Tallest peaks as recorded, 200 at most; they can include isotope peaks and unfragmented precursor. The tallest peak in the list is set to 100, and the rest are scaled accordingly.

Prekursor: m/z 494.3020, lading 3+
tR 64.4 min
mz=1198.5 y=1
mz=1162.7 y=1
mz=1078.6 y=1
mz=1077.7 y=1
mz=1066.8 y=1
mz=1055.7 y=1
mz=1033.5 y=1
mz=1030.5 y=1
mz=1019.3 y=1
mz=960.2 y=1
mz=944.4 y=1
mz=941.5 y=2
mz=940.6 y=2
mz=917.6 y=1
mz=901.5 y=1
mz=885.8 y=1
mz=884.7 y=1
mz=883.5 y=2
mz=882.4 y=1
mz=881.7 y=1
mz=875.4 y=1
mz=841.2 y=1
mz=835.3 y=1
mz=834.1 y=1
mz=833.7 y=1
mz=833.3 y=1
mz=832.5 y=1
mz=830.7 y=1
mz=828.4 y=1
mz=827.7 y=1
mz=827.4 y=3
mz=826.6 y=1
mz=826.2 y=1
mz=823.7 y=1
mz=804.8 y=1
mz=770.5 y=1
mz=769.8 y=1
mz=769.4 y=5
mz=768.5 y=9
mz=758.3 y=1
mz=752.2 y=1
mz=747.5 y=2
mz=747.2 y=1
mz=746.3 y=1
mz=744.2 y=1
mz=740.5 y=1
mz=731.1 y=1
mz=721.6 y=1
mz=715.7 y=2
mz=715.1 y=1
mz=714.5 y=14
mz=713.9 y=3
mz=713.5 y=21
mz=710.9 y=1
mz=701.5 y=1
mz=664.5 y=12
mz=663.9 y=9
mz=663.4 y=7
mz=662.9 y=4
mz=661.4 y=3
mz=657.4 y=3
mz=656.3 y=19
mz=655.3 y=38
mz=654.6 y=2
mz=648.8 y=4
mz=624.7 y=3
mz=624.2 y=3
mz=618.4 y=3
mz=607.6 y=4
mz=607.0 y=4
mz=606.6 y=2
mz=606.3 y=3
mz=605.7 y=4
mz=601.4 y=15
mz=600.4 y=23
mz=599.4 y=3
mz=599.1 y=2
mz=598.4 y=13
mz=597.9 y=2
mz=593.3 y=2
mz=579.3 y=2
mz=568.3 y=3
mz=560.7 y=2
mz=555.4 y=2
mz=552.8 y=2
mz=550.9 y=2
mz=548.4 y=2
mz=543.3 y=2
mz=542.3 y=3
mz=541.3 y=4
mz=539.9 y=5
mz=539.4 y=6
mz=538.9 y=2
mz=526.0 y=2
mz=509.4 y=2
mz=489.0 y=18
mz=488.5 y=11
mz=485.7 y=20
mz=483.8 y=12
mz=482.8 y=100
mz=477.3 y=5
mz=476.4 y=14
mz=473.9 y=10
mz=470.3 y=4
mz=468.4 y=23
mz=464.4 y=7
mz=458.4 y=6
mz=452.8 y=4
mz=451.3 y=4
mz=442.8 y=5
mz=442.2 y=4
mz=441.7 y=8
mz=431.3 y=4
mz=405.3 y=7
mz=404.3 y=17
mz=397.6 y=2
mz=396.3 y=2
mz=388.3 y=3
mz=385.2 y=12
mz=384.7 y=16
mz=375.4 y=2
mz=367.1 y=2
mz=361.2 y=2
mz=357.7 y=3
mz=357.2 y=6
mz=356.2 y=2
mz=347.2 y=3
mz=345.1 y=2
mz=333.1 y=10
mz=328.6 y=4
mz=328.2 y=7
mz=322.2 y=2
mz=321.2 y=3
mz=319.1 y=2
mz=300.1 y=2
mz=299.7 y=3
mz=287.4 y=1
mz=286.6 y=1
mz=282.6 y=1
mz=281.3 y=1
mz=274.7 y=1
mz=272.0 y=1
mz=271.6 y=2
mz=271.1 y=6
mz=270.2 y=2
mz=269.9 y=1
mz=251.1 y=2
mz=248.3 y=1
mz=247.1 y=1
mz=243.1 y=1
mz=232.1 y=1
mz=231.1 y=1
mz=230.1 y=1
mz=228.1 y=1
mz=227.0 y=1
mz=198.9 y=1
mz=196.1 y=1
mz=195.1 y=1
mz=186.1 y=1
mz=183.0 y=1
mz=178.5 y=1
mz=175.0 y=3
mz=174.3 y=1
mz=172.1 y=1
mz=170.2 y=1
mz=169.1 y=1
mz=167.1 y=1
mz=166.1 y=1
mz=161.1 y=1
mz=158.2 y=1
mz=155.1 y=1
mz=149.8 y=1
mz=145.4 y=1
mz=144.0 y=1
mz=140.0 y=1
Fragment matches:
175.0: y1
271.1: y5 2+
299.7: y6 2+
328.2: y7 2+
347.2: y3
384.7: y8 2+
404.3: b1 or y4
441.7: y9 2+
488.5: precursor-H2O 3+
541.3: y5
598.4: y6
600.4: b3
655.3: y7
656.3: y7 M+1
713.5: b4
768.5: y8
769.4: y8 M+1
940.6: b7
Peptide call: [TMTpro]-VPVLIGGHGATR
Probability: 99%
Alternative assignments: n/a
Molecular formula: C60[13C]7H114N18[15N]2O17
Precursor neutral mass: 1479.884 Da
Residues whose order the peaks leave open: V1-V3, H8-G9, A10-T11

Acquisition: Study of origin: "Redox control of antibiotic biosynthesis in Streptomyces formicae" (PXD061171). Organism(s): Streptomyces formicae. Experimental condition: material: whole-cell biomass; medium: SFM agar; time: 5 days growth. enzyme=trypsin. Data were collected with CID fragmentation on Orbitrap Eclipse. Fragment masses are of low resolution, good to about 0.5 m/z.